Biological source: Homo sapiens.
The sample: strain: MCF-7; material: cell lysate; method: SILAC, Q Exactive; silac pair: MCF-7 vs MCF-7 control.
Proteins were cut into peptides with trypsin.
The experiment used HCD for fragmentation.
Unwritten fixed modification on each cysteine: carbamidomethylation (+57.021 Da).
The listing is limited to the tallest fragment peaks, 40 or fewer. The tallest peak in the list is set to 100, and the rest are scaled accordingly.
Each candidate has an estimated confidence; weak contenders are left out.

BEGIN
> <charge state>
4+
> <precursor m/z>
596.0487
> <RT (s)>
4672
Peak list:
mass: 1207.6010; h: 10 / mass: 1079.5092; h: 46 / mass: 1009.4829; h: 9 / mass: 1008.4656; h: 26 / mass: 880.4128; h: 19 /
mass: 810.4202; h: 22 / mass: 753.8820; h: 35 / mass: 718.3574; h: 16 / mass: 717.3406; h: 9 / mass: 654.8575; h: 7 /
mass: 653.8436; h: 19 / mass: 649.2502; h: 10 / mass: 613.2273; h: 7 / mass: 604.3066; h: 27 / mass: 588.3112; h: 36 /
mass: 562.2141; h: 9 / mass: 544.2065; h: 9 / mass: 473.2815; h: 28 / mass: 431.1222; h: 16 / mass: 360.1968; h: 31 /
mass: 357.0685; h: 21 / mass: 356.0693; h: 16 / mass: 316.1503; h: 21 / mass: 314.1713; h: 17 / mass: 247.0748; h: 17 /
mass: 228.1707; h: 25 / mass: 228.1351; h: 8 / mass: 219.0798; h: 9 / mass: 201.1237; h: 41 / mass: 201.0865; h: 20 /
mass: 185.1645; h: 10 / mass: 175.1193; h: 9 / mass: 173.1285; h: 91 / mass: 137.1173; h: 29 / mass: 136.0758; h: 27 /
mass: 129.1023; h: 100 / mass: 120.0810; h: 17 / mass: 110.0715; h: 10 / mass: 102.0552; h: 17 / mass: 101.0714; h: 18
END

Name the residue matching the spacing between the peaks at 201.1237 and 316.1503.
gap=115.0266; residue=aspartate (D); residue mass=115.0269

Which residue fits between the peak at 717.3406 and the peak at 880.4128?
Gap 163.0722: tyrosine (Y), residue mass 163.0633.

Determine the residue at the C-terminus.
Arginine (R).

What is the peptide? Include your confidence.
SLDMDSIIAEVKAQYEDIANR
Est. probability: 99%
Other possibilities: none close

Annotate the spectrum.
  173.1285 a2
  1079.5092 y9
  201.1237 b2
  588.3112 y5
  753.8820 y13 2+
  360.1968 y3
  473.2815 y4
  136.0758 immonium Y
  604.3066 y10 2+
  1008.4656 y8
  228.1707 int VK
  810.4202 y14 2+
  316.1503 b3
  201.0865 int AE
  880.4128 y7
  653.8436 y11 2+
  101.0714 immonium Q
  247.0748 int DM
  102.0552 immonium E
  314.1713 int IAE
  718.3574 y12 2+
  1207.6010 y10
  649.2502 b6
  717.3406 y6
  562.2141 b5
  175.1193 y1
  219.0798 int DM-CO
  544.2065 b5-H2O

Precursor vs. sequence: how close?
With a calculated m/z of 596.0468, the error comes to +3.2 ppm.

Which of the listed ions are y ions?
y1, y3, y4, y5, y6, y7, y8, y9, y10, y11, y12, y13 and y14.

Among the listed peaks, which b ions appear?
b2, b3, b5 and b6.